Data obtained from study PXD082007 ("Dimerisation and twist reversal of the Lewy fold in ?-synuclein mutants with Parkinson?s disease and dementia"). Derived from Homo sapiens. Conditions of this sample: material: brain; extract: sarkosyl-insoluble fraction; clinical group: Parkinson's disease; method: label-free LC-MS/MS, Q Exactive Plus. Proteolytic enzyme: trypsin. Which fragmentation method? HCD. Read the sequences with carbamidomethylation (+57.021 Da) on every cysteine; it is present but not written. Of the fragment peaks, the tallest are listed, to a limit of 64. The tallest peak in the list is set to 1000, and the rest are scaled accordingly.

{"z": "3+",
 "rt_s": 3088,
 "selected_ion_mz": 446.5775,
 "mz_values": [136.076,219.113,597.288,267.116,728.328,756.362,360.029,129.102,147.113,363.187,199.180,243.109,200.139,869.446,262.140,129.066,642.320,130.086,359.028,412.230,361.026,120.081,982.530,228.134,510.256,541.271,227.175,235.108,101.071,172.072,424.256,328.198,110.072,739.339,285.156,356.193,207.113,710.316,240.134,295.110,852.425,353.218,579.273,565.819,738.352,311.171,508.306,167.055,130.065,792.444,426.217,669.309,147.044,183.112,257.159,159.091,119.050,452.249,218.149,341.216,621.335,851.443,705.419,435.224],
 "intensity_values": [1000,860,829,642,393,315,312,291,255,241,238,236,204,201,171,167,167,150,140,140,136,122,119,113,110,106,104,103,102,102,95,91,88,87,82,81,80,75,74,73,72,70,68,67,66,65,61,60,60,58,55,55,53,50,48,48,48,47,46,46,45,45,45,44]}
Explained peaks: 147.113 (y1) | 218.149 (y2) | 412.230 (y4) | 541.271 (y5) | 642.320 (y6) | 756.362 (y7) | 869.446 (y8) | 435.224 (y8²⁺) | 982.530 (y9) | 129.066 (b2) | 243.109 (b3) | 356.193 (b4) | 129.102 (y1-H2O) | 130.086 (y1-NH3) | 200.139 (y2-H2O) | 738.352 (y7-H2O) | 739.339 (y7-NH3) | 851.443 (y8-H2O) | 852.425 (y8-NH3) | 426.217 (y8-H2O²⁺) | 452.249 (b5-NH3) | 101.071 (a2) | 328.198 (a4) | 285.156 (internal-GNI) | 341.216 (internal-NIL) | 110.072 (immonium H)
Sequence: AGNILLNTEGHAK (prob. 0.99)
Modifications: none | Theoretical neutral mass: 1336.7099 Da | Precursor mass error: +0.6 ppm | Share of listed intensity explained: 32% | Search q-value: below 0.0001 | Observed mass: 1336.711 Da
Probably co-isolated: YMSFTDK, 2+, precursor 446.20. Ions: 262.140 (y2) | 295.110 (b2) | 363.187 (y3) | 510.256 (y4) | 597.288 (y5) | 728.328 (y6)